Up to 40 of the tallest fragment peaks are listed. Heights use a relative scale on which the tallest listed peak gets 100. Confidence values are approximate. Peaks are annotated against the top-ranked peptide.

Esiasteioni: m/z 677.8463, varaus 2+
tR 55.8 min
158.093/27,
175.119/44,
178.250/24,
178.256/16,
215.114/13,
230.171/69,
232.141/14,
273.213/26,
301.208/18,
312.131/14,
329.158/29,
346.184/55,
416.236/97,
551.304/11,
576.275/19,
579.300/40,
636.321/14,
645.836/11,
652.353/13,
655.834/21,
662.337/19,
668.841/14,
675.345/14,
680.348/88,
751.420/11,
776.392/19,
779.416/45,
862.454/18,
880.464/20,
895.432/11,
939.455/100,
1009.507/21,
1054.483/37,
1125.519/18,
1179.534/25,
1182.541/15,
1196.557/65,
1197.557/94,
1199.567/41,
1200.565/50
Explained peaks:
y1-NH3: 158.093
y1: 175.119
y2-NH3: 215.114
tag ion: 230.171
y2: 232.141
a1: 273.213
b1: 301.208
y3-NH3: 329.158
y3: 346.184
b2: 416.236
a3: 551.304
y5: 576.275
b3: 579.300
a4: 652.353
b4-H2O: 662.337
p-H2O++: 668.841
y6: 675.345
b4: 680.348
a5: 751.420
y7: 776.392
b5: 779.416
b6-H2O: 862.454
b6: 880.464
y8: 939.455
b7: 1009.507
y9: 1054.483
Candidate: (tmt)-ADYTVTENGR
Assignment confidence: high, 99%
Close rivals: none in contention
Mods: a TMT 6/10/11-plex tag on the N-terminus; Molecular formula: C54[13C]4H92N15[15N]O21; Protein: Prokaryotic membrane lipoprotein lipid attachment site profile (Dhaf_0501, B8FU19); Position in protein: 210-219; Observed mass: 1353.678 Da; Order not fixed by the main ion series: none

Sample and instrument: In terms of species, the sample is from Desulfitobacterium hafniense DCB-2. Sample conditions: strain: DCB-2; material: cells; extract: OFF-Gel peptide fraction; fraction: 01. For digestion, trypsin was used. Data were collected with HCD fragmentation on Orbitrap Fusion Lumos.